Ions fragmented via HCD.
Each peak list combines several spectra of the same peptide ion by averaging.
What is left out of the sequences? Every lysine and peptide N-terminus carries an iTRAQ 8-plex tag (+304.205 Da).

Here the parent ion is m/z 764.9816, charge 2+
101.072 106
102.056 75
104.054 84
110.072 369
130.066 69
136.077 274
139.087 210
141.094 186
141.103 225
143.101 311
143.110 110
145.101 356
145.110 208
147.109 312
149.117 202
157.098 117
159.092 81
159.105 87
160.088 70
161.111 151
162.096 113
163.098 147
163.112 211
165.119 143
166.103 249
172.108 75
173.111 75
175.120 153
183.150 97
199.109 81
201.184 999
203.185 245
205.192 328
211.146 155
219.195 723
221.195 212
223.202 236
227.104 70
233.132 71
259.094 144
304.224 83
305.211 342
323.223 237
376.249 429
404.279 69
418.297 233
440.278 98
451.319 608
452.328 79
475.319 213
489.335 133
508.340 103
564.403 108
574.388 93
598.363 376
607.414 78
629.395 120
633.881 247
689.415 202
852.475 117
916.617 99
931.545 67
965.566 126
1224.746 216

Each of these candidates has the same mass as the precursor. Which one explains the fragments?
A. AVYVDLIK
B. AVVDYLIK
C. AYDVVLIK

Option B, AVVDYLIK.

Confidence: secure
Marked peaks: imm Y at 136.077; cleaved tag at 305.211; b1 at 376.249; y1 at 451.319; y1 13C at 452.328; b2 at 475.319; y2 at 564.403; b3 at 574.388; b4 at 689.415; b5 at 852.475; b6 at 965.566